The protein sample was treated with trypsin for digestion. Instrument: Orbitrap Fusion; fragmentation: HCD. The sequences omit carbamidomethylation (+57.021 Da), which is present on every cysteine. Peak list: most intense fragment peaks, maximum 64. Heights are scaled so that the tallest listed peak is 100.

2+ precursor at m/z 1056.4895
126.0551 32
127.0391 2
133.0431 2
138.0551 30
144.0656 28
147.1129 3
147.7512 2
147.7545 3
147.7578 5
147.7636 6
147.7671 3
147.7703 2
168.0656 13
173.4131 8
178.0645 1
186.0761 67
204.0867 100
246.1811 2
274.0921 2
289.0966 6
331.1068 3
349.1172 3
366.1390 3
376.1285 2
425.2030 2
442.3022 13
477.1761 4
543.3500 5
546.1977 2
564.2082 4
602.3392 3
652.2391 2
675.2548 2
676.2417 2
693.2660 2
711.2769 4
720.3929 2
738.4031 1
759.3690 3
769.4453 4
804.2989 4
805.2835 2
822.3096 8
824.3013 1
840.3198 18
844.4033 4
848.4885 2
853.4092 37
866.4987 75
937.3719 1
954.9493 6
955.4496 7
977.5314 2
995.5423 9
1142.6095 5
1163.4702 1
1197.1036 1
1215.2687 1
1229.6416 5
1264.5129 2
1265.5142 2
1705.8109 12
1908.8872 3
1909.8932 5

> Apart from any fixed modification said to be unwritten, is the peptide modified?
Yes, it is modified: an N-acetylhexosamine on S1 and an N-acetylhexosamine on T2.

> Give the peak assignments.
immonium C(cam) 133.0431, y1 147.1129, y2 246.1811, int(CQS) 376.1285, int(PPET) 425.2030, y4 442.3022, y5 543.3500, y13(2+) 759.3690, y7 769.4453, y8-H2O 848.4885, y8 866.4987, y9-H2O 977.5314, y9 995.5423, y10 1142.6095, y11 1229.6416

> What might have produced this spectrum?
S(hexnac)T(hexnac)CQSFEPPETPVVK (0.90)

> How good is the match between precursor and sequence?
Computed m/z 1056.4881, giving +1.3 ppm error.

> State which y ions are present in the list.
y1, y2, y4, y5, y7, y8, y9, y10, y11 and y13.